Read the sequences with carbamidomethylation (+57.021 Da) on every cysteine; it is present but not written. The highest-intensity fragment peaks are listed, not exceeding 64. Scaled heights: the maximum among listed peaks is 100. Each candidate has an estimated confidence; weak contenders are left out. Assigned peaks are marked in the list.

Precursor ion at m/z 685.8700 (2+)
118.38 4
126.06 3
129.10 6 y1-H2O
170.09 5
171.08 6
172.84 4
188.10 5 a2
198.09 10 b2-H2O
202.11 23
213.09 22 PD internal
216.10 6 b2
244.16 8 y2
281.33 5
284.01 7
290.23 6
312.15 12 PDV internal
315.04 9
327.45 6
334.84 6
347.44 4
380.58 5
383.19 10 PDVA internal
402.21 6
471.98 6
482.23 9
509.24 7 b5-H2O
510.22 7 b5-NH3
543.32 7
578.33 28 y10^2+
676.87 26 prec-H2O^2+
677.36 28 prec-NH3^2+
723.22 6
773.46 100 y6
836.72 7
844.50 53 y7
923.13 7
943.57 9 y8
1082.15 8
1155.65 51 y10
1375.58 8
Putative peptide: QSPDVAPYLRPK (prob. 90%)
Elemental formula: C62H99N17O18
Source protein: Rho GTPase-activating protein SYDE1 (SYDE1, Q6ZW31)
Taxon: Homo sapiens
Neutral mass: 1369.725 Da

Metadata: Species: Homo sapiens. The proteins had been digested by trypsin. The fragments were produced by HCD.